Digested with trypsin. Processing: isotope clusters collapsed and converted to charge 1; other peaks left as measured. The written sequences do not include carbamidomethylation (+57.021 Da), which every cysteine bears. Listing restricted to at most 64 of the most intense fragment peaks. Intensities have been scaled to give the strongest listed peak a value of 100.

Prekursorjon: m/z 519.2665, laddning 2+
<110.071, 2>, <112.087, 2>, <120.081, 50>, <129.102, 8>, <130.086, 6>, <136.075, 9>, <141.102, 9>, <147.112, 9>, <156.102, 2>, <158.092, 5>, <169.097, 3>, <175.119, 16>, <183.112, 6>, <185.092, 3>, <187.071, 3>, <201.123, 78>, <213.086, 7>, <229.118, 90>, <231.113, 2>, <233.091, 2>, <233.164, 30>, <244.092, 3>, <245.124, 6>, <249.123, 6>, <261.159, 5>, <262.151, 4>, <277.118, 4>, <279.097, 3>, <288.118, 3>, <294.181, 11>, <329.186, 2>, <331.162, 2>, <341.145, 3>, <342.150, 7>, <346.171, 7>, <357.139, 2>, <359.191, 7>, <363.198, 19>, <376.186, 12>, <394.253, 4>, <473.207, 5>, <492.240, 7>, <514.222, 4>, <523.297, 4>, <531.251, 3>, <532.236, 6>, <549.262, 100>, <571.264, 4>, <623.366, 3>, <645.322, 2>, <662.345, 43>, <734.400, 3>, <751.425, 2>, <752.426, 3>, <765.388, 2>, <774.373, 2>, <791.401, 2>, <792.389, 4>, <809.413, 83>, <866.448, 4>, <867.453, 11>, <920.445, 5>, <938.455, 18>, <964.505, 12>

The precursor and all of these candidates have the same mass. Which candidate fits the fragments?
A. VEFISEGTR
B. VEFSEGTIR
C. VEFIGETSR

Best fit: C
b and y ion matches: 7 for A, 6 for B and 10 for C.

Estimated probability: 99%
Annotated peaks: {"immonium R-NH3": 112.087, "immonium F": 120.081, "y1-NH3": 158.092, "y1": 175.119, "int. GE": 187.071, "a2": 201.123, "b2": 229.118, "int. FI-CO": 233.164, "y2-NH3": 245.124, "int. EF-CO": 249.123, "int. FI": 261.159, "y2": 262.151, "int. EF": 277.118, "int. GET": 288.118, "y3-NH3": 346.171, "y3": 363.198, "b3": 376.186, "y4": 492.240, "y5-H2O": 531.251, "y5-NH3": 532.236, "y5": 549.262, "y6-NH3": 645.322, "y6": 662.345, "y7-H2O": 791.401, "y7-NH3": 792.389, "y7": 809.413, "y8-H2O": 920.445, "y8": 938.455}